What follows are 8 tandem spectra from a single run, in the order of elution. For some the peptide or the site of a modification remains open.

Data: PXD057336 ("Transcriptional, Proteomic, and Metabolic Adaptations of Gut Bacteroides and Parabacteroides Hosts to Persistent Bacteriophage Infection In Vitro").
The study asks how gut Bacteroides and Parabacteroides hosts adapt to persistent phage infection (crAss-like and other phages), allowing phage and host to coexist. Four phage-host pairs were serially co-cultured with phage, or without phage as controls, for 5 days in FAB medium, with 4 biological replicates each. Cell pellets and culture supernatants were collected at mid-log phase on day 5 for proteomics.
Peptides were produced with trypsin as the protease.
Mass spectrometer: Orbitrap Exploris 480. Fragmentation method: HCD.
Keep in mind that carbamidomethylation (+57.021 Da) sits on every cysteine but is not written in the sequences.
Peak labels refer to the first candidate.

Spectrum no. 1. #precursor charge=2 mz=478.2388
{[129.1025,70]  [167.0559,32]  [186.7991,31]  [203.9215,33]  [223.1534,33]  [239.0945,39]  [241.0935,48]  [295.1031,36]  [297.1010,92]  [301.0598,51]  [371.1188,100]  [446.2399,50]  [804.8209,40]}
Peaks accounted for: none made
Putative IDs: unidentified

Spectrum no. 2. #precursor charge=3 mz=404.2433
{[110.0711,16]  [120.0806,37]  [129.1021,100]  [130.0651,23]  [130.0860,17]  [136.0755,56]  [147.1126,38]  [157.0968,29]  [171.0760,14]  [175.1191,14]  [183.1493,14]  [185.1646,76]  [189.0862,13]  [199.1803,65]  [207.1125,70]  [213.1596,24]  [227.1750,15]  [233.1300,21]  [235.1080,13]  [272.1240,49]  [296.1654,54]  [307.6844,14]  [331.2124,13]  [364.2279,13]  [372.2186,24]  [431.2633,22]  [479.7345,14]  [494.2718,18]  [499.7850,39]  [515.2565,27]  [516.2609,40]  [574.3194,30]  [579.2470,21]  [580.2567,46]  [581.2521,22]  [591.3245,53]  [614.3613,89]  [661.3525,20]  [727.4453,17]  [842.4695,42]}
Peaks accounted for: none made
Putative IDs: no confident match

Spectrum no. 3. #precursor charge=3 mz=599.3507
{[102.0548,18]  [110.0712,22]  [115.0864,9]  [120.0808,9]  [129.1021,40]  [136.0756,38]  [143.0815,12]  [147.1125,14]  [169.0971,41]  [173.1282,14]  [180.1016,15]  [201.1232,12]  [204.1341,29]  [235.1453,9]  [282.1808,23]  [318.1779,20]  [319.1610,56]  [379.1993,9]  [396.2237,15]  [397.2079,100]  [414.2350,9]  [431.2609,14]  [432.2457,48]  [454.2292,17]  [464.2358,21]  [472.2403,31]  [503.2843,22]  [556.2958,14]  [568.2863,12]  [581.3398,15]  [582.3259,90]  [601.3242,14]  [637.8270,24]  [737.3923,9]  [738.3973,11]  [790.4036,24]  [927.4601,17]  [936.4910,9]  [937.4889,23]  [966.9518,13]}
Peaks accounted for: none made
Putative IDs: no peptide assigned

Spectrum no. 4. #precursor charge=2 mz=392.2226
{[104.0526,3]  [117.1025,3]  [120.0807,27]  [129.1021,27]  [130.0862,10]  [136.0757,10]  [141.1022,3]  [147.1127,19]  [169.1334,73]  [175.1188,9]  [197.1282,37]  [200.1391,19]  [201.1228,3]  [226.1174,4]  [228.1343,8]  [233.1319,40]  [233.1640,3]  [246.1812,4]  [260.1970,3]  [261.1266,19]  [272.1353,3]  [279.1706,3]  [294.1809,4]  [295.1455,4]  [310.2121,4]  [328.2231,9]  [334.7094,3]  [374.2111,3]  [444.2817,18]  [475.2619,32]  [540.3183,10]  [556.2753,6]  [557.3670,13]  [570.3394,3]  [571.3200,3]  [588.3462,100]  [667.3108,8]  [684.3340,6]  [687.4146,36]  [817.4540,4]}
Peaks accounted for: none made
Putative IDs: unknown

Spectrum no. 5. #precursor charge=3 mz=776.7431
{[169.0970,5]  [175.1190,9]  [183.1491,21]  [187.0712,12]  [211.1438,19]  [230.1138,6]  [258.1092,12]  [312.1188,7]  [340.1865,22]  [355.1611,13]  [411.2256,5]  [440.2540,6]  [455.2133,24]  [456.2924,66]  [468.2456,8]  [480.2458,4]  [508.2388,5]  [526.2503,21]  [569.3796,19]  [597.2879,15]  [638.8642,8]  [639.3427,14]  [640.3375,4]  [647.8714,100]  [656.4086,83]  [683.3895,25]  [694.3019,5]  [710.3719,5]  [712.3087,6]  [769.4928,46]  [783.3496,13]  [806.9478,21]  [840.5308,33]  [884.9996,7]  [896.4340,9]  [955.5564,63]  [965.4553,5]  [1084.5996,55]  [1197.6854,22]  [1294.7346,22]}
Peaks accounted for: none made
Putative IDs: unidentified
Part of the spectrum fits: ADAPLEDAISLPALR/2 at m/z 776.42, with y(1) 175.1190, b(2) 187.0712, b(3) 258.1092, b(4) 355.1611, y(4) 456.2924, b(5) 468.2456, y(5) 569.3796, b(6) 597.2879, y(6) 656.4086, y(7) 769.4928, b(8) 783.3496, y(8) 840.5308, b(9) 896.4340, y(9) 955.5564, y(10) 1084.5996, y(11) 1197.6854, y(12) 1294.7346

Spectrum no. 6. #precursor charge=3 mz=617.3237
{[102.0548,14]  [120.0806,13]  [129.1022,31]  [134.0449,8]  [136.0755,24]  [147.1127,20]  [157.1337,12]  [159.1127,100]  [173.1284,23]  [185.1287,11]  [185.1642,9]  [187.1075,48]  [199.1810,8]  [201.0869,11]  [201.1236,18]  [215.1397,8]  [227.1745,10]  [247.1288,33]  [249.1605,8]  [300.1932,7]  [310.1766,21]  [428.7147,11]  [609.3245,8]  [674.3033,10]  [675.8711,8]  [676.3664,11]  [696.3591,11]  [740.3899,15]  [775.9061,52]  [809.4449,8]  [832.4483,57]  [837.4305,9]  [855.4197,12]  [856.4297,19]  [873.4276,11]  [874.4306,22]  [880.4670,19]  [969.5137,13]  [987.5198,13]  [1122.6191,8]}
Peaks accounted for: none made
Putative IDs: unknown

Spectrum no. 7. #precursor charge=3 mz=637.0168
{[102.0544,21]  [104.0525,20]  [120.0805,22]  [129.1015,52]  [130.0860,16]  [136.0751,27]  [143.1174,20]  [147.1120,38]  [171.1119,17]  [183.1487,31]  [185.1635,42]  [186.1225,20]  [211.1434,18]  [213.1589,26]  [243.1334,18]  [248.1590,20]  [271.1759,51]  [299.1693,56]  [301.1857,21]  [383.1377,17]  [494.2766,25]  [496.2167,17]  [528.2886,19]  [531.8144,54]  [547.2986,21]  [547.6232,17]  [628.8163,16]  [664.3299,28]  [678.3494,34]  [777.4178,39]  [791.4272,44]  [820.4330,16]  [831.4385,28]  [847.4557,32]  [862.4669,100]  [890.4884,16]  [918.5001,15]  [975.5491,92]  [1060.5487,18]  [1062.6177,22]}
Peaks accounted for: none made
Putative IDs: no reliable match

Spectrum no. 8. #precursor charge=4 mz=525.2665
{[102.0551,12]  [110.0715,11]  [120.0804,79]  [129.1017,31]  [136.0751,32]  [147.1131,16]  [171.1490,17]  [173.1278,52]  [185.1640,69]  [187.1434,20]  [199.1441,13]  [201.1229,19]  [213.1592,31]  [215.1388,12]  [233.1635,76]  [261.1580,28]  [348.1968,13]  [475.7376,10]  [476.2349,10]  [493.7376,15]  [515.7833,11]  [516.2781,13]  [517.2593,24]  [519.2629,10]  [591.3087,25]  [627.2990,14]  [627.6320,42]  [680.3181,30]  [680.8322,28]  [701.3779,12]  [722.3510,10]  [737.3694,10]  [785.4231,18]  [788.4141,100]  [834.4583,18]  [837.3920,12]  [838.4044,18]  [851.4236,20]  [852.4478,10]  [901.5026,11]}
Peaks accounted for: none made
Putative IDs: no confident match